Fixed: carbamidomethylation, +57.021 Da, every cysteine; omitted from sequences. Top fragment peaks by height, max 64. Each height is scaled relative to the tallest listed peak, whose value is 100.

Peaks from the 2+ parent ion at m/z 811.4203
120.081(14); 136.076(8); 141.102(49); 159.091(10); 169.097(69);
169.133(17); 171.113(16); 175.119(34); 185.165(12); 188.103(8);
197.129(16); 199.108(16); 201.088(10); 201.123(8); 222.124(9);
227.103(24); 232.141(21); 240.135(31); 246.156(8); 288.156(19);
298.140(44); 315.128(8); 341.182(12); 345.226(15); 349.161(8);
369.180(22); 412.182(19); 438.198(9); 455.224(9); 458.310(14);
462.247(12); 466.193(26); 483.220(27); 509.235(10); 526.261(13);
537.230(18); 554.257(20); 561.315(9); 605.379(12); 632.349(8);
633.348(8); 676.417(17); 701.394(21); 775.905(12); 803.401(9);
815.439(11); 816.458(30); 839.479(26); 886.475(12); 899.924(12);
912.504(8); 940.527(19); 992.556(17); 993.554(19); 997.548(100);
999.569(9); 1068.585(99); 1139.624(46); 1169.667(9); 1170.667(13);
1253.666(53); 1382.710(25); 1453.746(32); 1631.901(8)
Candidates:
1. APAENAAGTYAFLLGR - 0.99
Modifications: none
Calculated monoisotopic mass: 1620.8260 Da
Precursor error: +0.0 ppm
Intensity explained: 71%
Bonds covered: 15 of 15
Order not shown by the fragments: none
Explained peaks:
mz,ion
997.548,y9+
1068.585,y10+
169.097,b2+
1253.666,y12+
141.102,a2+
1139.624,y11+
298.140,int PAE
175.119,y1+
1453.746,y14+
240.135,b3+
483.220,b5+
466.193,b5-NH3+
839.479,y7+
1382.710,y13+
369.180,b4+
232.141,y2+
554.257,b6+
412.182,int PAEN
940.527,y8+
537.230,b6-NH3+
676.417,y6+
345.226,y3+
458.310,y4+
120.081,immonium F
526.261,a6+
605.379,y5+
341.182,a4+
775.905,y15++
201.088,int AE
222.124,b3-H2O+
455.224,a5+
561.315,y11-H2O++
315.128,int AEN
136.076,immonium Y
Further peaks fit a co-eluting peptide: LGLSADEIPGGHLVALANPSAVTAR, charge 3, m/z 810.45; its peaks: b2+ 171.113, y2+ 246.156, y7+ 701.394, y8+ 815.439, y9+ 886.475, y12+ 1169.667

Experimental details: The sample is from Frankia alni ACN14a. Conditions of this sample: strain: ACN14a. The protease used was trypsin. Data were collected on Q Exactive.